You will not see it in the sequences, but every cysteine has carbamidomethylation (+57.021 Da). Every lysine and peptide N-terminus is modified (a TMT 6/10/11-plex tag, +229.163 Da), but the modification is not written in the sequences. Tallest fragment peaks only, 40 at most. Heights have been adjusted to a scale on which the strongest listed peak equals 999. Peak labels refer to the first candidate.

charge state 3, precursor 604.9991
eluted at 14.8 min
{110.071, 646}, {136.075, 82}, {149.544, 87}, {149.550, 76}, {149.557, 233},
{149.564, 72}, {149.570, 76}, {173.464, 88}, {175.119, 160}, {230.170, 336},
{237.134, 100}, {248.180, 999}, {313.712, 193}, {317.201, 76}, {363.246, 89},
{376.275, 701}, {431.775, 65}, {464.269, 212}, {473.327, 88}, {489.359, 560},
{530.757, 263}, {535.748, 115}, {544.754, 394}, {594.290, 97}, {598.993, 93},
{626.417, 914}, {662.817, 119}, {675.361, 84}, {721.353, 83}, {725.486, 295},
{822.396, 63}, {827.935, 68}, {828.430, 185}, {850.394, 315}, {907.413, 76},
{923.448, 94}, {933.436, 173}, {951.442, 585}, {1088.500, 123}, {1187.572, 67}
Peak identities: 626.417 [y3], 376.275 [y1], 110.071 [H immonium], 951.442 [b6], 489.359 [y2], 544.754 [b7++], 230.170 [intact tag], 850.394 [b5], 725.486 [y4], 464.269 [b2], 313.712 [y3++], 933.436 [b6-H2O], 1088.500 [b7], 662.817 [b9++], 535.748 [b7-H2O++], 237.134 [internal-HV], 594.290 [b8++], 923.448 [a6], 598.993 [prec-H2O+++], 363.246 [y4++], 675.361 [y9++], 721.353 [b4], 317.201 [b1], 1187.572 [b8], 431.775 [y5++], 822.396 [a5]
Interpretation: SFPCETHVHIK
Confidence in the match: 0.99
Molecular formula: C76[13C]8H131N19[15N]2O21S
Theoretical neutral mass: 1811.9758 Da
Precursor error: -0.2 ppm
Intensity explained: 72%
Bonds covered: 9 of 10
Stretches of unproven order: P3-C4

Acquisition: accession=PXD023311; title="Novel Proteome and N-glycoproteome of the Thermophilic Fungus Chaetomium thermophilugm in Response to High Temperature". Sample species: Thermochaetoides thermophila. Experimental condition: strain: CGMCC 3.17990; material: mycelium; medium: CCM medium; time: 3 days growth; temperature: 30, 50 and 55 °C mixed in one TMT set; fraction: 9. The digestion used trypsin. Fragmentation was carried out by HCD, with Q Exactive Plus as the instrument.